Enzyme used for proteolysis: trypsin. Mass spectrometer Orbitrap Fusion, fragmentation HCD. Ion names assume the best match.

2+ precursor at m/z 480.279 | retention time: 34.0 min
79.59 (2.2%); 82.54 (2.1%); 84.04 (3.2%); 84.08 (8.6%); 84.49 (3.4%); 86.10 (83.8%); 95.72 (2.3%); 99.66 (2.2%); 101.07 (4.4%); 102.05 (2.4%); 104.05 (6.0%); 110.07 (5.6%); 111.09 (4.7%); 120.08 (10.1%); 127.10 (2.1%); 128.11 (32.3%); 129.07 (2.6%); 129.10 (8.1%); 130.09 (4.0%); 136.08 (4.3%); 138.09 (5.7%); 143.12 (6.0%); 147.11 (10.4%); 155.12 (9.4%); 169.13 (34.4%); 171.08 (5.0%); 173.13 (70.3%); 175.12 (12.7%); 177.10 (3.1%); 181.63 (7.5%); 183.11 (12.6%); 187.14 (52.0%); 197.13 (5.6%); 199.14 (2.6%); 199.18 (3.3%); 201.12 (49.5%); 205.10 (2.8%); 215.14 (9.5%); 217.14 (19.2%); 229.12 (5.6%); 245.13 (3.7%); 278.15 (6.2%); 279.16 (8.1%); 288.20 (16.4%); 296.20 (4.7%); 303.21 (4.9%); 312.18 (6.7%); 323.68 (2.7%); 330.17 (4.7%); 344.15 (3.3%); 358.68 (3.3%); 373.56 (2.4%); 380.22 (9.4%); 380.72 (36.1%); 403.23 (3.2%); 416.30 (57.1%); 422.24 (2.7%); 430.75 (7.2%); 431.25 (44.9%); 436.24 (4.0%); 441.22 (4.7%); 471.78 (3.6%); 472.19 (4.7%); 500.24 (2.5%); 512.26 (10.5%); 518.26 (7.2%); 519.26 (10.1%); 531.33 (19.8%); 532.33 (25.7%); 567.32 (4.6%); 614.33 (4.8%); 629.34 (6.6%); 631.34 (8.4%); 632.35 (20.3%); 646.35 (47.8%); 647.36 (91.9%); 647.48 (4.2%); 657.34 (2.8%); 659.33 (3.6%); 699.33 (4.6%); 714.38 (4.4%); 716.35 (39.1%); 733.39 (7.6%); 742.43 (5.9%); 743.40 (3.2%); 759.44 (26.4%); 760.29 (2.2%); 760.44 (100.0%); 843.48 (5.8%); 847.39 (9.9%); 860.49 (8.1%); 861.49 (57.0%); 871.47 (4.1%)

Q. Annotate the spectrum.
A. immonium K-NH3 84.08, immonium L/I 86.10, y_1-H2O 129.10, y_1-NH3 130.09, y_1 147.11, a_2 173.13, b_2-H2O 183.11, b_2 201.12, b_3-H2O 296.20, y_2 303.21, y_5++ 323.68, int TID 330.17, int IDD 344.15, y_6++ 380.22, y_3 416.30, y_7++ 430.75, int DDLR 500.24, y_4 531.33, y_5 646.35, b_6 657.34, y_6 759.44, y_7 860.49

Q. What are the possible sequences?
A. VTIDDLRK (confident, 99%)

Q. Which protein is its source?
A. Magnesium-chelatase subunit ChlD, chloroplastic (CHLD, Q9SJE1), residues 381 to 388 (shared; other genes: 2).

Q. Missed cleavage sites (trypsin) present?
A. Number missed: 1, directly after R7.